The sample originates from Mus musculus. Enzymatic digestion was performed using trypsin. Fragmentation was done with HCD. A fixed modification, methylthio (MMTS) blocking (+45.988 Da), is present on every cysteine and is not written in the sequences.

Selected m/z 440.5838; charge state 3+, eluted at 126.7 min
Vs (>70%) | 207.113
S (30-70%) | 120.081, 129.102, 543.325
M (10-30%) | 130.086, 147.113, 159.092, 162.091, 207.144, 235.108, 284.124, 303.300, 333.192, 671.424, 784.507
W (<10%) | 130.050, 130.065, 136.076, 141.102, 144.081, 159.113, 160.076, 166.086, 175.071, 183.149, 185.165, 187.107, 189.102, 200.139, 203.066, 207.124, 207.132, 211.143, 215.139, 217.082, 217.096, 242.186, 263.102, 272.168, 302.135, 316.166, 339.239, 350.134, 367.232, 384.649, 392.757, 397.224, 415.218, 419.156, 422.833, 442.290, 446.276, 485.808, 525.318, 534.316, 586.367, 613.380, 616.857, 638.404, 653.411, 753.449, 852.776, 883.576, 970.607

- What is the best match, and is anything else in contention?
  SFDSVLKPLWK (almost certain)

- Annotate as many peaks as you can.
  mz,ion
147.113,y1
333.192,y2
446.276,y3
543.325,y4
272.168,y4²⁺
671.424,y5
784.507,y6
392.757,y6²⁺
883.576,y7
442.290,y7²⁺
970.607,y8
485.808,y8²⁺
616.857,y10²⁺
235.108,b2
350.134,b3
129.102,y1-H2O
130.086,y1-NH3
316.166,y2-NH3
525.318,y4-H2O
534.316,y9-H2O²⁺
217.096,b2-H2O
419.156,b4-H2O
207.113,a2
159.113,internal-SV-CO
175.071,internal-DS-CO
183.149,internal-PL-CO
187.107,internal-SV
203.066,internal-DS
211.143,internal-PL
242.186,internal-LK
263.102,internal-FD
284.124,internal-DSV-H2O
302.135,internal-DSV
339.239,internal-LKP
397.224,internal-PLW
415.218,internal-DSVL
120.081,Imm-F
159.092,Imm-W

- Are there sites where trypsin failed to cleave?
  Missed cleavages: none.